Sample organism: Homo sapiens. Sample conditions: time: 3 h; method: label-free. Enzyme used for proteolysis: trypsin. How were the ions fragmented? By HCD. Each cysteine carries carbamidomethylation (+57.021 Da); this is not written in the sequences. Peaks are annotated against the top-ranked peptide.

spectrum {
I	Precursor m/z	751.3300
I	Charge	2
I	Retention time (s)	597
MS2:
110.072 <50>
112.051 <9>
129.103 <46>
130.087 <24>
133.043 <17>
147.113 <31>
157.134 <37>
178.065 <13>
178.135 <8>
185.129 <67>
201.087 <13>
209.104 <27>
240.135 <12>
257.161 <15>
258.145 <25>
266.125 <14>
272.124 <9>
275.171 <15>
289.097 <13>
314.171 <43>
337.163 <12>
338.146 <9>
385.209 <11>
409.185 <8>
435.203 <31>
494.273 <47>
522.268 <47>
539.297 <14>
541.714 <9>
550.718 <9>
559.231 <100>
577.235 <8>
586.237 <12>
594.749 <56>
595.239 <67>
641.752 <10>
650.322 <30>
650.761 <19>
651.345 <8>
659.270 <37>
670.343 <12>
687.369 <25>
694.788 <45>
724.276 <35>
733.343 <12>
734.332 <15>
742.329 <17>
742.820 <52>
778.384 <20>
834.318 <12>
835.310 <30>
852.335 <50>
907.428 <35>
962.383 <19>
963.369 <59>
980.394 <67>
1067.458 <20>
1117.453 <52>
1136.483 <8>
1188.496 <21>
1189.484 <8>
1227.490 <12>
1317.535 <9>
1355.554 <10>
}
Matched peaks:
m/z 110.072: immonium H
m/z 129.103: y(1)-18
m/z 130.087: y(1)-17
m/z 133.043: immonium C(cam)
m/z 147.113: y(1)
m/z 157.134: a(2)
m/z 185.129: b(2)
m/z 201.087: int AE
m/z 209.104: int AH
m/z 257.161: y(2)-18
m/z 258.145: y(2)-17
m/z 266.125: int HQ
m/z 272.124: int AEA
m/z 275.171: y(2)
m/z 289.097: int CQ
m/z 314.171: b(3)
m/z 337.163: int AHQ
m/z 338.146: int EAH
m/z 385.209: b(4)
m/z 409.185: int AEAH
m/z 435.203: y(3)
m/z 494.273: a(5)
m/z 522.268: b(5)
m/z 550.718: y(8)-17^2+
m/z 559.231: y(8)^2+
m/z 586.237: y(9)-17^2+
m/z 594.749: y(9)^2+
m/z 595.239: y(4)
m/z 650.322: b(6)
m/z 650.761: y(10)-17^2+
m/z 659.270: y(10)^2+
m/z 694.788: y(11)^2+
m/z 724.276: y(5)
m/z 742.329: precursor-18^2+
m/z 742.820: precursor-17^2+
m/z 778.384: b(7)
m/z 834.318: y(6)-18
m/z 835.310: y(6)-17
m/z 852.335: y(6)
m/z 907.428: b(8)
m/z 962.383: y(7)-18
m/z 963.369: y(7)-17
m/z 980.394: y(7)
m/z 1067.458: b(9)
m/z 1117.453: y(8)
m/z 1188.496: y(9)
m/z 1227.490: b(10)
m/z 1317.535: y(10)
m/z 1355.554: b(11)
Rank 1: LAEAHQQECCQK 99%
Elemental formula: C59H96N20O22S2
Mass error: +0.3 ppm
Intensity explained: 90%
Bonds covered: 11 of 11
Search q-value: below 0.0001
Source protein: Sorting nexin-5 (SNX5, Q9Y5X3)
Taxon: Homo sapiens
Residues whose order the peaks leave open: none